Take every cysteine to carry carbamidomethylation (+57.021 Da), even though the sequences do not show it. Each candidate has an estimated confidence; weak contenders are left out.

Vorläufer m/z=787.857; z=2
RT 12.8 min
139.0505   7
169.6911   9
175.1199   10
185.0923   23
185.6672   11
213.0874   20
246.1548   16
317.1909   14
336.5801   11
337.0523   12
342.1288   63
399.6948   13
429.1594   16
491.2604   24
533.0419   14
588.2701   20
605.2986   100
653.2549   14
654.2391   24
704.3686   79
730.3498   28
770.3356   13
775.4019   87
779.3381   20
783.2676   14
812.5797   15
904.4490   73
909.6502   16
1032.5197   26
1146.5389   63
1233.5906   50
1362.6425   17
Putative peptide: DPESNQEAVNSSAAR [almost certain]
Modified residues: none
Bond coverage: 13 of 14
Protein: E3 ubiquitin-protein ligase TRIP12 (TRIP12, Q14669)
Location: 358-372
Observed mass: 1573.699 Da
Residues the ladder does not order: none
Matched peaks: y1 175.1199, a2 185.0923, b2 213.0874, y2 246.1548, y3 317.1909, b3 342.1288, b4 429.1594, y5 491.2604, y6-NH3 588.2701, y6 605.2986, b6-H2O 653.2549, b6-NH3 654.2391, y7 704.3686, y14²⁺ 730.3498, y8 775.4019, prec-NH3²⁺ 779.3381, b7-NH3 783.2676, y9 904.4490, y10 1032.5197, y11 1146.5389, y12 1233.5906, y13 1362.6425

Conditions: Organism(s): Homo sapiens. Sample details: run type: fraction series; strain: MHCC97H; material: cells; health: hepatocellular carcinoma; method: Q Exactive, data-dependent LC-MS/MS; fraction: fraction 13. Fragmentation | HCD.